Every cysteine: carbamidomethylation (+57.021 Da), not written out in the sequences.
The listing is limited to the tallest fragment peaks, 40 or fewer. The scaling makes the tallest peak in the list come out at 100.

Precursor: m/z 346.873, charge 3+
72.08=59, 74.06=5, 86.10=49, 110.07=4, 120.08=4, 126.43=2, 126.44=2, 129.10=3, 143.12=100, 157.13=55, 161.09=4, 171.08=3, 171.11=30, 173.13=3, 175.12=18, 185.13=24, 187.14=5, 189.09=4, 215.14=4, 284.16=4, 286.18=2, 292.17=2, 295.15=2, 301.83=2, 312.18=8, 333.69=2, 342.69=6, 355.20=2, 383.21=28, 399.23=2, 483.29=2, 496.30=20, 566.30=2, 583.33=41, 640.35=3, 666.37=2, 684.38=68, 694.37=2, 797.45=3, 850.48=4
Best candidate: AVALTSLAHR
Reliability: 0.99
Elemental formula: C45H79N15O13
Theoretical neutral mass: 1037.5982 Da
Bonds covered: 8 of 9
From protein: Xaa-Pro aminopeptidase (SMACR_02260, A0A8S8ZKV1)
Location: 249-258
Measured neutral mass: 1037.597 Da
Fragment assignments: Imm-V 72.08; Imm-T 74.06; Imm-L/I 86.10; Imm-H 110.07; a2+ 143.12; AL-CO internal 157.13; TS-CO internal 161.09; TS-H2O internal 171.08; b2+ 171.11; y1+ 175.12; AL internal 185.13; LT-CO internal 187.14; TS internal 189.09; LT internal 215.14; ALT internal 286.18; y5++ 292.17; y2-NH3+ 295.15; y2+ 312.18; y6-H2O++ 333.69; y6++ 342.69; y3+ 383.21; y7++ 399.23; y4+ 496.30; y5+ 583.33; y6-H2O+ 666.37; y6+ 684.38; y8-H2O+ 850.48

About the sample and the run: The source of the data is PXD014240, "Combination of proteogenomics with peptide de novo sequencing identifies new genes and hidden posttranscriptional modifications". Organism of origin: Sordaria macrospora. The sample: strain: R19027 (wild type); genotype: wild type; genome: PRJNA391581; material: mycelium; time: 7 days; medium: BMM liquid medium; method: trypsin digestion, pH 8. The peptides come from proteins digested with trypsin.